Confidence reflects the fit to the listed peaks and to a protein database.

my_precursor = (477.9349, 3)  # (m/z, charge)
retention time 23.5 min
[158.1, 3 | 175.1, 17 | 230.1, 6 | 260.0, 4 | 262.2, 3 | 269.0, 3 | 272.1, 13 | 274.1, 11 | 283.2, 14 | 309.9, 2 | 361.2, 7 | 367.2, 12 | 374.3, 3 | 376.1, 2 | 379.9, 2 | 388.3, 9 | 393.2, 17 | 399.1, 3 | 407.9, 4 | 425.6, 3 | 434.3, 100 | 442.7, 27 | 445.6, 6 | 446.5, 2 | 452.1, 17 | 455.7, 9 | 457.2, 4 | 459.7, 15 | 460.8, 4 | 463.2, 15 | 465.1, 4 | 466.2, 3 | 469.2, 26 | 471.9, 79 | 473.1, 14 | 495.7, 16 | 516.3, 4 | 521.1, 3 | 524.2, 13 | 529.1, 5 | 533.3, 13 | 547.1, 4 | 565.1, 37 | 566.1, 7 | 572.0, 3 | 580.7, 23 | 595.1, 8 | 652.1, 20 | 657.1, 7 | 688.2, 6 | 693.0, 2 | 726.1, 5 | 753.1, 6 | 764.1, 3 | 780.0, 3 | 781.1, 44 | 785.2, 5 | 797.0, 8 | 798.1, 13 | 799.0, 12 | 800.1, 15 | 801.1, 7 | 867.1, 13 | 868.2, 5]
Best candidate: [TMT6plex]-HPTPLQQEPR
Confidence: 98%
Next best: -
Chemical formula: C60[13C]4H103N18[15N]O18; Bond coverage: 7 of 9; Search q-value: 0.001
Fragment ions: 175.1 -> y1 | 272.1 -> y2 | 434.3 -> y7(2+) | 533.3 -> y9(2+) | 367.2 -> b1 | 565.1 -> b3 | 283.2 -> b3(2+) | 388.3 -> b5(2+) | 452.1 -> b6(2+) | 516.3 -> b7(2+) | 580.7 -> b8(2+) | 158.1 -> y1-NH3 | 471.9 -> parent-H2O(3+) | 566.1 -> b3+i

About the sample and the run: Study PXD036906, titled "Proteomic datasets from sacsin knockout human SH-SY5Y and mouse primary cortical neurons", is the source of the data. The sample is from Mus musculus. Protease: trypsin. Fragmentation was done with CID. Fragment tolerance: 0.5 m/z.